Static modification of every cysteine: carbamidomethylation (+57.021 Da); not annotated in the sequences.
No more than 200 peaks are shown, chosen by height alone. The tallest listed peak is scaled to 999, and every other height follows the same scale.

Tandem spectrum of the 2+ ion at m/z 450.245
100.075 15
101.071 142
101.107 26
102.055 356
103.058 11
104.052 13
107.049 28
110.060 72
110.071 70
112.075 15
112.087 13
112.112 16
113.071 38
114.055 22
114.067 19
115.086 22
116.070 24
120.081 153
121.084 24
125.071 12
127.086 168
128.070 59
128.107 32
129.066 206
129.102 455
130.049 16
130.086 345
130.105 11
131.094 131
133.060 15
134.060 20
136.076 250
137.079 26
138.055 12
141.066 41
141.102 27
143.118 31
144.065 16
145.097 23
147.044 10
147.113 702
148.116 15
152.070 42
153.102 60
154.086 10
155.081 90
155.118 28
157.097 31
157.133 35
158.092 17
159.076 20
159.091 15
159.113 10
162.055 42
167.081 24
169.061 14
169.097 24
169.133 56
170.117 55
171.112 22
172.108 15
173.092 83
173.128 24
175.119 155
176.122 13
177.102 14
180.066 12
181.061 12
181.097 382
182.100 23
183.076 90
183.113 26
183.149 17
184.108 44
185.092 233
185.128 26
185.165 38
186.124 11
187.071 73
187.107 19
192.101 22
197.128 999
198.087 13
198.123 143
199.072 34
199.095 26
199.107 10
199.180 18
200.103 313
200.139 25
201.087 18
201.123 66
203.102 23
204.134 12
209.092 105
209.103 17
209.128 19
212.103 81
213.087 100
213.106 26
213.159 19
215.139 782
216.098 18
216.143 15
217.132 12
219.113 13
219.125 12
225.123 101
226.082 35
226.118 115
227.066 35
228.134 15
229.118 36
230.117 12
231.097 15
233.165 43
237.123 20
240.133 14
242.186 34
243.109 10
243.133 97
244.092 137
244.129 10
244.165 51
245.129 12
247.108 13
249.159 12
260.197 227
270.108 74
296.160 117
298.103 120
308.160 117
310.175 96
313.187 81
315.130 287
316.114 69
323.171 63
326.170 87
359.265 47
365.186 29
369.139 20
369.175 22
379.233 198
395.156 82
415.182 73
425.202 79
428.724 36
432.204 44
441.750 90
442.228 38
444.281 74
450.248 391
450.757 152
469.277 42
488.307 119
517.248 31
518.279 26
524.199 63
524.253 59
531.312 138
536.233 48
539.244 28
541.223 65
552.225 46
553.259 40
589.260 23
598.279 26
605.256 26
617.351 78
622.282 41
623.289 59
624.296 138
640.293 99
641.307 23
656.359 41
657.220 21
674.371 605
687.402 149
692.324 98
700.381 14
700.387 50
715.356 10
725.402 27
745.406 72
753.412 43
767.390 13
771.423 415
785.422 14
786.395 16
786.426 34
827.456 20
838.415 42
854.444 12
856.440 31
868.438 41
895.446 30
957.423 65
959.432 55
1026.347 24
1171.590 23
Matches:
1. [+26.0157]-QAGEEVLK, 25%
2. other, 75%
Measured neutral mass: 898.475 Da
Fragment annotation:
* 147.113 = y1
* 674.371 = y6
* 129.102 = y1-H2O
* 450.248 = prec++
* 102.055 = imm E
* 130.086 = y1-NH3
* 260.197 = y2
* 127.086 = a1
* 198.123 = a2
* 101.071 = imm Q
* 298.103 = int GEE-H2O
* 488.307 = y4
* 226.118 = b2
* 209.092 = b2-NH3
* 640.293 = b6
* 155.081 = b1
* 395.156 = b4-NH3
* 617.351 = y5
* 415.182 = int GEEV
* 745.406 = y7
* 316.114 = int GEE
* 541.223 = b5
* 524.199 = b5-NH3
* 359.265 = y3
* 656.359 = y6-H2O
* 622.282 = b6-H2O
* 242.186 = y2-H2O
* 101.107 = imm K
* 148.116 = y1 M+1
* 103.058 = imm E M+1
* 130.105 = y1-H2O M+1

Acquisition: Sample origin: Nicotiana benthamiana. Experimental condition: material: leaf nuclear fractions and isolated Cajal bodies; extract: fluorescence-activated sorted nuclei and particles, crosslink reversed; method: label-free, Orbitrap Exploris 480, top20 HCD; pooled peak list. Digest: trypsin. Charge deconvolution was applied to those fragments whose charge was readable.